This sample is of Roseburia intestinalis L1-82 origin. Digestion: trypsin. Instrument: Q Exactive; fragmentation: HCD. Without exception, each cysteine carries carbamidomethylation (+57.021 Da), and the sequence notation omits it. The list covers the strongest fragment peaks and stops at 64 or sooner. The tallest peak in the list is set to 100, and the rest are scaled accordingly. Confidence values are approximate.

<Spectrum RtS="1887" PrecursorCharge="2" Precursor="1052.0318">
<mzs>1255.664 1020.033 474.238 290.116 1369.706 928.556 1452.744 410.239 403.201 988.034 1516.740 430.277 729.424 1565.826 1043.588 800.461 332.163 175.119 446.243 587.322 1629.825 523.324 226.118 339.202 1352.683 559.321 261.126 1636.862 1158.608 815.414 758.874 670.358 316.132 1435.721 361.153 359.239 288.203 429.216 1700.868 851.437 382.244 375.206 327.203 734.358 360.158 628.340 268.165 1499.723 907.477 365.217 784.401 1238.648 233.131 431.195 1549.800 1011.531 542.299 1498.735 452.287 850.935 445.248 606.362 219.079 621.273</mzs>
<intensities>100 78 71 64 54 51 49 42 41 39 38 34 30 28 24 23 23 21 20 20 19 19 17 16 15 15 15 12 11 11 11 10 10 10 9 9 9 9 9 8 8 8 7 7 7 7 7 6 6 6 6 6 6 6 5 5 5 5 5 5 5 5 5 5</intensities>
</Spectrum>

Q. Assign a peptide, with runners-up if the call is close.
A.
1) AAM(ox)LAIM(ox)NPDDKAGLEAALR	very high

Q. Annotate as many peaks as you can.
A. 175.119 y(1)+, 219.079 internal AM(ox), 226.118 b(3)-CH4SO+, 233.131 internal M(ox)L-CO, 261.126 internal M(ox)L, 288.203 y(2)+, 290.116 b(3)+, 332.163 internal AM(ox)L, 339.202 b(4)-CH4SO+, 359.239 y(3)+, 375.206 a(4)+, 403.201 b(4)+, 410.239 b(5)-CH4SO+, 430.277 y(4)+, 445.248 internal M(ox)LAI, 446.243 a(5)+, 474.238 b(5)+, 523.324 b(6)-CH4SO+, 559.321 y(5)+, 587.322 b(6)+, 628.340 y(12)++, 670.358 b(7)-CH4SO+, 729.424 y(7)+, 734.358 b(7)+, 758.874 y(14)++, 784.401 b(8)-CH4SO+, 800.461 y(8)+, 815.414 y(15)++, 850.935 y(16)++, 851.437 y(16)++ iso1, 907.477 y(17)++, 928.556 y(9)+, 1020.033 p-CH4SO++, 1043.588 y(10)+, 1158.608 y(11)+, 1255.664 y(12)+, 1352.683 y(13)-NH3+, 1369.706 y(13)+, 1452.744 y(14)-CH4SO+, 1498.735 y(14)-H2O+, 1499.723 y(14)-NH3+, 1516.740 y(14)+, 1565.826 y(15)-CH4SO+, 1629.825 y(15)+, 1636.862 y(16)-CH4SO+, 1700.868 y(16)+

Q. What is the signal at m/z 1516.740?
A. What appears at m/z 1516.740 is y(14)+, namely the last 14 residues (MNPDDKAGLEAALR), charge 1+.

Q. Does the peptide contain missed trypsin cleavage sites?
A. 1, C-terminal to K12.